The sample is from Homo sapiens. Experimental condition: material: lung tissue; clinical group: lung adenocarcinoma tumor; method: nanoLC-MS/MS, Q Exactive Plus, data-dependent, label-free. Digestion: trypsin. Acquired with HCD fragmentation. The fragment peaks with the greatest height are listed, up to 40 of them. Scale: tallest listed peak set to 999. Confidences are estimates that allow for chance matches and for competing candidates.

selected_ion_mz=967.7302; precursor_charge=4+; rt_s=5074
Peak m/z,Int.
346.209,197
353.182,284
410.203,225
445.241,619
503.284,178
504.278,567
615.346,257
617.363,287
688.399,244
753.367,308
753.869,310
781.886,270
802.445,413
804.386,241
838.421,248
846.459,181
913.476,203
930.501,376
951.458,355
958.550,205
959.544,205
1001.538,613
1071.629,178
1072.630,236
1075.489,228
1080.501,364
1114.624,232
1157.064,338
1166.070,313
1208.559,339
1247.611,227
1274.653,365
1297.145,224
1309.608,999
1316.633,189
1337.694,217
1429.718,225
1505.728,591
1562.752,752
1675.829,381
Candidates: {"TYGLMDSHAVLQISSAKPSDAGTYVC[Carbamidomethyl]LAQNALGTAQK isolated at M+1": "very likely"}
Modified residues: carbamidomethylation on C26; Formula: C166H268N46O56S2; Theoretical neutral mass: 3865.8979 Da; Cleavages seen: 14 of 36; Precursor neutral mass: 3866.892 Da (M+1 peak)
Assigned peaks: y3+ 346.209, y5+ 504.278, y6+ 617.363, y7+ 688.399, y8+ 802.445, y9-NH3+ 913.476, y9+ 930.501, y10+ 1001.538, b10+ 1075.489, y11+ 1114.624, b23-H2O++ 1157.064, b23++ 1166.070, b24++ 1247.611, y12+ 1274.653, b25++ 1297.145, b12+ 1316.633, b13+ 1429.718